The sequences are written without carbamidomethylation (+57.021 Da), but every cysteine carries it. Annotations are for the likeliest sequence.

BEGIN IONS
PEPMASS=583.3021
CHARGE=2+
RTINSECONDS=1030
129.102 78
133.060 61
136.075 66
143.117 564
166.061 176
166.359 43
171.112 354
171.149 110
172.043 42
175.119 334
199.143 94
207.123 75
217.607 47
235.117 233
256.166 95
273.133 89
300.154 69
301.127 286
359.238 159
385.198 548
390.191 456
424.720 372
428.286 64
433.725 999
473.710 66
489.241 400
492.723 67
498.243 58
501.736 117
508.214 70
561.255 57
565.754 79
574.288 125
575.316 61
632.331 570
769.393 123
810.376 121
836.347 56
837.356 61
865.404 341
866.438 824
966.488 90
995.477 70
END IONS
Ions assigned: 433.725 y8++, 866.438 y8, 632.331 y6, 143.117 a2, 385.198 y7++, 489.241 y9-H2O++, 424.720 y8-H2O++, 171.112 b2, 175.119 y1, 235.117 PH internal, 359.238 y3, 574.288 parent-H2O++, 769.393 y7, 207.123 PH-CO internal, 995.477 y9, 508.214 PHGTD internal, 300.154 b3, 575.316 y5, 498.243 y9++
Best hit: GIEPHGTDALR, 0.99
PTMs: none; Chemical formula: C49H80N16O17; Precursor neutral mass: 1164.590 Da; Order not shown by the fragments: G1-I2, T7-D8, A9-L10

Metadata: Digestion: trypsin. Peptides were fragmented with HCD and the spectra were recorded on Orbitrap Exploris 480.